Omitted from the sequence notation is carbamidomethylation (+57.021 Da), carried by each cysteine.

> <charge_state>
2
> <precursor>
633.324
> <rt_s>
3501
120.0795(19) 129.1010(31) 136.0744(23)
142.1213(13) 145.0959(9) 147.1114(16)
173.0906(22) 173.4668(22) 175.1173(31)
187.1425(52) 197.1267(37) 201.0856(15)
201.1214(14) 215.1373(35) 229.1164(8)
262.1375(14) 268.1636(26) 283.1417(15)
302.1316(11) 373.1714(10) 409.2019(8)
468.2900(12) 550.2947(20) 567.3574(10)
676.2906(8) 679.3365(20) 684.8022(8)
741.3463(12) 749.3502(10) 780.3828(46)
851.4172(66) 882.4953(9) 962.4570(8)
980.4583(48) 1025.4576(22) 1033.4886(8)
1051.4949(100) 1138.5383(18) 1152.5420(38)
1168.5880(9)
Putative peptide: ITAEATEFIDR (confidence 99%)
Calculated monoisotopic mass: 1264.6299 Da
Share of listed intensity explained: 71%
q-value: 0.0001
Protein: Collagen alpha-6(VI) chain (H4Q32_017381, A0ABQ8LZM1)
Protein positions: 229-239
Organism: Labeo rohita
Residues the ladder does not order: F8-D10
Fragment assignments:
175.1173,y1 +R
550.2947,y4 +FID
679.3365,y5 +E
780.3828,y6 +T
851.4172,y7 +A
980.4583,y8 +E
1051.4949,y9 +A
1152.5420,y10 +T
215.1373,b2 +IT
962.4570,y8-H2O
1033.4886,y9-H2O
197.1267,b2-H2O
268.1636,b3-H2O
187.1425,a2
145.0959,int TA-CO
173.0906,int TA
201.0856,int AE
201.1214,int ID-CO
229.1164,int ID
302.1316,int TAE
373.1714,int TAEA
120.0795,F immonium

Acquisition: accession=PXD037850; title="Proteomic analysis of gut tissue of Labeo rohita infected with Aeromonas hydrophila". Species: Labeo rohita. Conditions of this sample: material: intestine tissue; treatment: vehicle (PBS injection); time: 48 hours post infection. For digestion, trypsin was used. The spectra come from Orbitrap Fusion, and fragmentation was by HCD.